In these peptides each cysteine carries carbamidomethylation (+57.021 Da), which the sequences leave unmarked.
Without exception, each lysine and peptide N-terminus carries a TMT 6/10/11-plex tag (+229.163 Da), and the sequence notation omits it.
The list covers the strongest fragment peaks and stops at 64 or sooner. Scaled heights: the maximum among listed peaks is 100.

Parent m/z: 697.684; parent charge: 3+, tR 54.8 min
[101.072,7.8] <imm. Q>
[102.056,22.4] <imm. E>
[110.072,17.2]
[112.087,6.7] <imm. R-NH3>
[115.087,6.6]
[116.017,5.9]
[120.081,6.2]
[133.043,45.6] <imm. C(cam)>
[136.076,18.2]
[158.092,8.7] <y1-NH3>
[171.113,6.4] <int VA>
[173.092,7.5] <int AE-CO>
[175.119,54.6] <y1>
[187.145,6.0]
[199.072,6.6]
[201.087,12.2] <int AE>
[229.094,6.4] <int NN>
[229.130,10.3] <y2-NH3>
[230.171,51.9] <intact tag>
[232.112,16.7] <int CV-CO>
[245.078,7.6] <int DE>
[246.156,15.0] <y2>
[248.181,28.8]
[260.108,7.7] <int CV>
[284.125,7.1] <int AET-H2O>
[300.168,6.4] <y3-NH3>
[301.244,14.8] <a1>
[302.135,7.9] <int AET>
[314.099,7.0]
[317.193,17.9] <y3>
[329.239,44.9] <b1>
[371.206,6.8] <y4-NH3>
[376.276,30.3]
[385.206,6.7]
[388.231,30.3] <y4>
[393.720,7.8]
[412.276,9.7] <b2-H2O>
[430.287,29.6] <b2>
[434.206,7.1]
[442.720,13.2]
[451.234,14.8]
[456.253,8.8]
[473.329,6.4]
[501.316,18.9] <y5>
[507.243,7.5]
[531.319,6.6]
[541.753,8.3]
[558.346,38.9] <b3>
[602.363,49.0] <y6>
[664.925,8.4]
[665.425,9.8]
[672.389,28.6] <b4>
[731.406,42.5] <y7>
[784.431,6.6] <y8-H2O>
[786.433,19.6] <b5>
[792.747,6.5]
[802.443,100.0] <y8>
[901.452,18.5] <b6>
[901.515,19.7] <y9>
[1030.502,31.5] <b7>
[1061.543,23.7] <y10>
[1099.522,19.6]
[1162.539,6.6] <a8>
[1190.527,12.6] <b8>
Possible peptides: {"VTQNNDECVAETLAAAR": "99%"}
Modifications: only the fixed ones
Monoisotopic mass: 2090.0265 Da
Bonds covered: 16 of 16
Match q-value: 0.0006
Source protein: Selenoprotein J (LOC100690235, I3KES1)
Location: 175-191
Organism: Oreochromis niloticus
Neutral mass: 2090.030 Da

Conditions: The sample under study is from Oreochromis niloticus niloticus. Sample conditions: fraction: 5. Digest: trypsin. Spectra from Q Exactive, fragmentation method HCD.